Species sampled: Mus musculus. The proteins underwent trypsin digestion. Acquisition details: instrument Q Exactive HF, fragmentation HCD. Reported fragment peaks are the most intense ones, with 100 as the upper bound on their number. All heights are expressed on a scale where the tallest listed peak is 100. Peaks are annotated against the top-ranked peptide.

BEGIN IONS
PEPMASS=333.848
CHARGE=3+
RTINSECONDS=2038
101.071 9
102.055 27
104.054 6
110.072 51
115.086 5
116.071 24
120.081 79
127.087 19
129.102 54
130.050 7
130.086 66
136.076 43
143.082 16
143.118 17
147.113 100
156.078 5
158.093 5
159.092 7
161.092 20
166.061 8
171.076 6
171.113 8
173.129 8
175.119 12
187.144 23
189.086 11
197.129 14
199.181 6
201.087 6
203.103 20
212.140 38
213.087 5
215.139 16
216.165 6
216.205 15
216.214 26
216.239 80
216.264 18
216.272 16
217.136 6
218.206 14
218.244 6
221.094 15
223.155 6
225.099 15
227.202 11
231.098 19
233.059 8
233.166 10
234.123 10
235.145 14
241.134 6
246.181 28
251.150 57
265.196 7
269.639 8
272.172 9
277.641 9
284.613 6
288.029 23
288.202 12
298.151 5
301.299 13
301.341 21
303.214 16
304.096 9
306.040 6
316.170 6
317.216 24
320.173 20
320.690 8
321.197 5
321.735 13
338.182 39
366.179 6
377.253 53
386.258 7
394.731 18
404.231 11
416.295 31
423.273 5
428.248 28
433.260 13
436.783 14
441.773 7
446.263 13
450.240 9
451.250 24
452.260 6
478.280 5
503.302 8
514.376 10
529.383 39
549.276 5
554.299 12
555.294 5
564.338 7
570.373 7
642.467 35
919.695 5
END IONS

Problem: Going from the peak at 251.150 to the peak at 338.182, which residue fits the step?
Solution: Gap: 87.032 | Match: serine (S) | Residue mass: 87.032

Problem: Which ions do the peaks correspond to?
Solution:
m/z 147.113: y1+
m/z 246.181: y2+
m/z 317.216: y3+
m/z 446.263: y4+
m/z 251.150: b2+
m/z 338.182: b3+
m/z 277.641: b5++
m/z 129.102: y1-H2O+
m/z 130.086: y1-NH3+
m/z 428.248: y4-H2O+
m/z 320.173: b3-H2O+
m/z 433.260: b4-H2O+
m/z 223.155: a2+
m/z 304.096: int. CEA
m/z 102.055: Imm-E
m/z 110.072: Imm-H

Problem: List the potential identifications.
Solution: LHSLCEAVK
Reliability: 99%